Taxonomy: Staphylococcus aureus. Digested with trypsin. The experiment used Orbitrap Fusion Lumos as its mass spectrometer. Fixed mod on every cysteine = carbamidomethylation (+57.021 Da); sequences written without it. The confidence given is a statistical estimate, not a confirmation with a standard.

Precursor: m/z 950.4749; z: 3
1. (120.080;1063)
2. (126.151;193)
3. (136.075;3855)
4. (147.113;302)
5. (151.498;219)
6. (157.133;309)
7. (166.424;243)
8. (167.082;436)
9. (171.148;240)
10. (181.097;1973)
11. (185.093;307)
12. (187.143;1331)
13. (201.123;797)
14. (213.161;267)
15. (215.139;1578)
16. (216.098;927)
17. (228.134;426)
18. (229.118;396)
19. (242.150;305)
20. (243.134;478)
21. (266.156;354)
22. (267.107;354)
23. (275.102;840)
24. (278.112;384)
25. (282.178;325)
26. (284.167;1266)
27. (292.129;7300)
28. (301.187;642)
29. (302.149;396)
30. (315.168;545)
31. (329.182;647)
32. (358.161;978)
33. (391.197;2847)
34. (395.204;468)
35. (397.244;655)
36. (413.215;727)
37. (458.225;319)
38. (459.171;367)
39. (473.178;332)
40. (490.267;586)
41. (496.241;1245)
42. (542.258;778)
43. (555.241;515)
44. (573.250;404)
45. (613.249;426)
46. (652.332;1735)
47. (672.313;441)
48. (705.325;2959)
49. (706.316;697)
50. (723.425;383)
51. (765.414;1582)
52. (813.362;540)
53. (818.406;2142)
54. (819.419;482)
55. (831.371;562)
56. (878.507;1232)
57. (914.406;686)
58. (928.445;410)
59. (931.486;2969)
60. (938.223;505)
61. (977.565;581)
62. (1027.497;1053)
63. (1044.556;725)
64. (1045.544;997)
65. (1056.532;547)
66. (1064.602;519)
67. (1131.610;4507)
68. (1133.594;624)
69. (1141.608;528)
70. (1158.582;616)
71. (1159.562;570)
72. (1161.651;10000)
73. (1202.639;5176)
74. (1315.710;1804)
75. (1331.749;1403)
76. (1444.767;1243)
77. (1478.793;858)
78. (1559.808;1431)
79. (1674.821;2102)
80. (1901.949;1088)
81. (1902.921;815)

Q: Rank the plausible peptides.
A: YQVVSGAIEDLDDELASLLIYEEHK [0.99]

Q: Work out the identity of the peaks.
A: [(136.075, "Y immonium"), (147.113, "y(1)"), (201.123, "int(SL)"), (215.139, "int(IE-CO)"), (216.098, "int(SGA)"), (228.134, "int(QV)"), (229.118, "int(DL)"), (242.150, "int(GAI)"), (243.134, "int(IE)"), (267.107, "int(EH)"), (275.102, "b(2)-NH3"), (284.167, "y(2)"), (292.129, "b(2)"), (315.168, "int(VSGA)"), (329.182, "int(SGAI)"), (358.161, "int(IED)"), (391.197, "b(3)"), (395.204, "y(3)-H2O"), (413.215, "y(3)"), (459.171, "int(DLDD)"), (490.267, "b(4)"), (542.258, "y(4)"), (705.325, "y(5)"), (818.406, "y(6)"), (931.486, "y(7)"), (1044.556, "y(8)"), (1131.610, "y(9)"), (1158.582, "b(11)-NH3"), (1202.639, "y(10)"), (1315.710, "y(11)"), (1444.767, "y(12)"), (1559.808, "y(13)"), (1674.821, "y(14)"), (1902.921, "y(16)")]

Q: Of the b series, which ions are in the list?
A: b2, b3 and b4.

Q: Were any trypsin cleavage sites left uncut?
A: Zero.

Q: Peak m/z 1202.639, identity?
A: m/z 1202.639 corresponds to y(10), i.e. the last 10 residues (ASLLIYEEHK), charge 1+.